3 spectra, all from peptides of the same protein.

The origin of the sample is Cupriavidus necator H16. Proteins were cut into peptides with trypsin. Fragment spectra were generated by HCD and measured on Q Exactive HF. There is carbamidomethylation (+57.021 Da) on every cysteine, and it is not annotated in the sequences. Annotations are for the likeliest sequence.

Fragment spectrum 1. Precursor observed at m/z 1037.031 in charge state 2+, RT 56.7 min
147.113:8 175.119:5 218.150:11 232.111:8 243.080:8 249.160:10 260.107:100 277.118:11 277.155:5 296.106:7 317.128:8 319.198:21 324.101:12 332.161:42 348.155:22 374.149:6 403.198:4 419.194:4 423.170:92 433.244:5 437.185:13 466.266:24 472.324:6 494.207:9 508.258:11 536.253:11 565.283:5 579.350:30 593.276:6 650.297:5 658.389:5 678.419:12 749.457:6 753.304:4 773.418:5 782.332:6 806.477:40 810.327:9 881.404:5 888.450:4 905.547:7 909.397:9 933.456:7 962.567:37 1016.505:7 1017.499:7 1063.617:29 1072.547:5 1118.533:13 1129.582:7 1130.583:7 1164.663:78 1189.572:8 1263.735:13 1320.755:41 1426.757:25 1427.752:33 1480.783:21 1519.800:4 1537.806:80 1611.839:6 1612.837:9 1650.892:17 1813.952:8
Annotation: 147.11 y1, 218.15 y2, 232.11 a2, 249.16 internal YI-CO, 260.11 b2, 277.16 internal YI, 296.11 internal CY-CO, 317.13 internal CGV, 319.20 y3, 324.10 internal CY, 374.15 internal GCGV, 423.17 b3, 433.24 internal LFTA, 437.19 internal CYI, 466.27 y4, 494.21 internal CYIG, 508.26 a4, 536.25 b4, 565.28 a5, 579.35 y5, 593.28 b5, 678.42 y6, 749.46 y7, 753.30 b6, 782.33 a7, 806.48 y8, 810.33 b7, 881.40 a8, 905.55 y9, 909.40 b8, 962.57 y10, 1063.62 y11, 1164.66 y12, 1263.74 y13, 1320.76 y14, 1480.78 y15, 1519.80 y16-H2O, 1537.81 y16, 1650.89 y17, 1813.95 y18
Possible identities:
1) VCYIGCGVTTGVGAVLFTAK: 0.99

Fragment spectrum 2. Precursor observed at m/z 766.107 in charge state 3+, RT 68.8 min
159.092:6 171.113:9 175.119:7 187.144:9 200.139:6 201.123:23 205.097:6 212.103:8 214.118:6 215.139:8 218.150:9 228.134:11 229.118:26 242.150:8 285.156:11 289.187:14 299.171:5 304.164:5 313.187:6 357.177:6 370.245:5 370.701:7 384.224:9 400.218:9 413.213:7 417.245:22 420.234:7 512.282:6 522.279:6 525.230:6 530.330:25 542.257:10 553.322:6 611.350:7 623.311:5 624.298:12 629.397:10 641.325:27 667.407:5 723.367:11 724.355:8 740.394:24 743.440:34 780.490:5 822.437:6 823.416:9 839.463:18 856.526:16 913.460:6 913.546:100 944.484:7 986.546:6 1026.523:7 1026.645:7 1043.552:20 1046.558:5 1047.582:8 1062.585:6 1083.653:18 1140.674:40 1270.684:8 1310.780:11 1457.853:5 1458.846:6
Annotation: 171.11 internal GL, 200.14 y2-H2O, 201.12 a2, 205.10 internal FG, 214.12 internal NV, 218.15 y2, 228.13 internal LN, 229.12 b2, 242.15 internal IQ, 285.16 internal ANV, 289.19 y3, 304.16 internal VFG, 313.19 internal NVV, 357.18 b4, 384.22 internal ANVV, 400.22 y4-NH3, 417.25 y4, 525.23 b6-NH3, 530.33 y5, 542.26 b6, 623.31 b7-H2O, 624.30 b7-NH3, 629.40 y6, 641.33 b7, 723.37 b8-NH3, 740.39 b8, 743.44 y7, 822.44 b9-NH3, 839.46 b9, 856.53 y8, 913.55 y9, 1026.52 b11-NH3, 1043.55 b11, 1083.65 y11, 1140.67 y12, 1270.68 b14, 1310.78 y14, 1457.85 y15, 1458.85 y15 isotope
Possible identities:
1) VEAGANVVVFGLGGIGLNVIQAAK: 0.99

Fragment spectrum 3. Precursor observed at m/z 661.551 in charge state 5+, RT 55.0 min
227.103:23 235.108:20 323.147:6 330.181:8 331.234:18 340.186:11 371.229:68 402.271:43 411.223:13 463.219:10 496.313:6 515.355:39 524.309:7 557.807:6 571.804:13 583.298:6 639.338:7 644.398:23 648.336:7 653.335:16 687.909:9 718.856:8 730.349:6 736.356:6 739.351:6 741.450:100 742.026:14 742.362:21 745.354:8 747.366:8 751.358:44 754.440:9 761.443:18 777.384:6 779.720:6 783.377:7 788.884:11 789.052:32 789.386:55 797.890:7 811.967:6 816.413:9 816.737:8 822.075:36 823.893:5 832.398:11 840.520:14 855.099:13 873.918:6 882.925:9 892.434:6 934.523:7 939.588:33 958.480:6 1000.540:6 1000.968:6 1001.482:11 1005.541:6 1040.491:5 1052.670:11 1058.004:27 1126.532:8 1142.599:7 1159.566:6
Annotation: 227.10 internal PE, 235.11 b2, 323.15 internal ANH, 330.18 b3-H2O, 331.23 y3, 340.19 internal PEI, 371.23 y7^2+, 402.27 y4, 411.22 internal PEIA, 463.22 b4, 515.36 y5, 524.31 internal PEIAL, 571.80 b10^2+, 644.40 y6, 648.34 b6, 653.34 b11^2+, 687.91 y13^2+, 718.86 b12^2+, 741.45 y7, 747.37 b13^2+, 751.36 b20^3+, 761.44 y14^2+, 788.88 b14-H2O^2+, 789.05 b21^3+, 789.39 b21^3+ isotope, 797.89 b14^2+, 811.97 y15^2+, 822.08 b22^3+, 832.40 b15-H2O^2+, 840.52 y8, 855.10 b23^3+, 882.93 b16-H2O^2+, 934.52 y18^2+, 939.59 y9, 1005.54 b9, 1052.67 y10, 1058.00 b19^2+, 1126.53 b20^2+, 1142.60 b10
Possible identities:
1) FSIDGKPIFHYMGTSTFANHIVVPEIALAK: 0.99

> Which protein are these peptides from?
S-(hydroxymethyl)glutathione dehydrogenase (adhC, Q0K1Y8).

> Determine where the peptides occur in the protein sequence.
FSIDGKPIFHYMGTSTFANHIVVPEIALAK (125-154), VCYIGCGVTTGVGAVLFTAK (164-183), VEAGANVVVFGLGGIGLNVIQAAK (184-207).

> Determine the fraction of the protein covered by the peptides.
They cover 74 of 368 residues (20%).